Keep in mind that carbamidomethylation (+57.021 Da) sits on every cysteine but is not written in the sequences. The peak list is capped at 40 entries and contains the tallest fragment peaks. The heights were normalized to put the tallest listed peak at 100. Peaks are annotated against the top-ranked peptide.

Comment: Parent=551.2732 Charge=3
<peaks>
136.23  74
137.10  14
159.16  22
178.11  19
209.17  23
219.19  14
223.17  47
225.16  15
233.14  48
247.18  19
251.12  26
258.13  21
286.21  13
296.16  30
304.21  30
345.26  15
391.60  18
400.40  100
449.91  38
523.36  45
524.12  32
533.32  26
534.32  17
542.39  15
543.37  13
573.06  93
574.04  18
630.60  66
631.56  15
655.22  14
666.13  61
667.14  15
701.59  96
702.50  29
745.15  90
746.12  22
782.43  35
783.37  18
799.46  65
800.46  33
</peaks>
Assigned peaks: 542.39 -> y5; 799.46 -> y7; 400.40 -> y7++; 449.91 -> y8++; 523.36 -> y9++; 573.06 -> y10++; 630.60 -> y11++; 666.13 -> y12++; 701.59 -> y13++; 745.15 -> y14++; 251.12 -> b2; 233.14 -> b2-H2O; 223.17 -> a2; 304.21 -> b3-H2O or b6++; 136.23 -> Imm-Y; 800.46 -> y7 iso1
Peptide candidates:
1. YSAADVFVPCGGRPR	99%
Formula: C72H110N22O21S
Monoisotopic mass: 1650.7937 Da
Matched intensity: 66%
Protein: NAD-specific glutamate dehydrogenase (Tb09.160.4310, Q38EX6)
Residues: 739-753
Species: Trypanosoma brucei
Residues the ladder does not order: P9-C10, G11-R15

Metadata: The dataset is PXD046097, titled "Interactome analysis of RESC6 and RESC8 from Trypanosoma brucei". Source species: Trypanosoma brucei. Biotin labelling (100 µM, 20 min), mitochondrial isolation, streptavidin bead pulldown, SDS-aided on-bead precipitation and trypsin digestion; nano-LC on a 65 cm CSH C18 column, Orbitrap Fusion Lumos, DDA with HCD and ion trap MS2. The sample: strain: procyclic form 29-13; material: mitochondrial extract; extract: streptavidin pulldown of biotinylated proteins; genotype: RESC6-TurboID, RESC14 RNAi. Cleaved with trypsin. Instrument: Orbitrap Fusion Lumos, HCD. Expect fragment mass errors of up to 0.5 m/z.